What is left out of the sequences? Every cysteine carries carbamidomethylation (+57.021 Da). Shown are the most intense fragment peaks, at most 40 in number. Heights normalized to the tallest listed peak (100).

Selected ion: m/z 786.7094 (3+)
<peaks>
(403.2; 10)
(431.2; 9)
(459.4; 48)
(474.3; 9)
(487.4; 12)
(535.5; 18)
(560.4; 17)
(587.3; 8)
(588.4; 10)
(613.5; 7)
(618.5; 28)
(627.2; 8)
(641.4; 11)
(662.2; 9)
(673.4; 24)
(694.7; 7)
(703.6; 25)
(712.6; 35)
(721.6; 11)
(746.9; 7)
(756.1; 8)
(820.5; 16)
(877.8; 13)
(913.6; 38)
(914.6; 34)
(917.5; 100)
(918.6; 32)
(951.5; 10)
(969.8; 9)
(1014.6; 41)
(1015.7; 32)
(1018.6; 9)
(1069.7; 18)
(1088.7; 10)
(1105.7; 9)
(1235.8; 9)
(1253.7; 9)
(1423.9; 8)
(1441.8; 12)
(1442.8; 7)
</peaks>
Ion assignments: {"403.2": "b3-18", "431.2": "y4", "459.4": "y8^2", "474.3": "b4-18", "560.4": "y5", "587.3": "b5-18", "588.4": "b5-17", "618.5": "b10-18^2 or y11-17^2", "627.2": "y11^2 or b10^2", "673.4": "y6", "712.6": "b12-18^2", "721.6": "b12^2", "820.5": "y7", "877.8": "y15^2", "917.5": "y8", "918.6": "y8 isotope", "969.8": "y17^2", "1018.6": "y9", "1088.7": "y10-17 or b9-18", "1105.7": "y10", "1253.7": "b10", "1441.8": "b12", "1442.8": "b12 isotope"}
Interpretation: EYQALYHSNFSTPFLEQGAR [very likely]
Precursor mass error: -0.5 ppm
Explained intensity: 60%
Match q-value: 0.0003
Observed mass: 2357.106 Da

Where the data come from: The enzyme used for digestion was trypsin. Expect fragment mass errors of up to 0.5 m/z.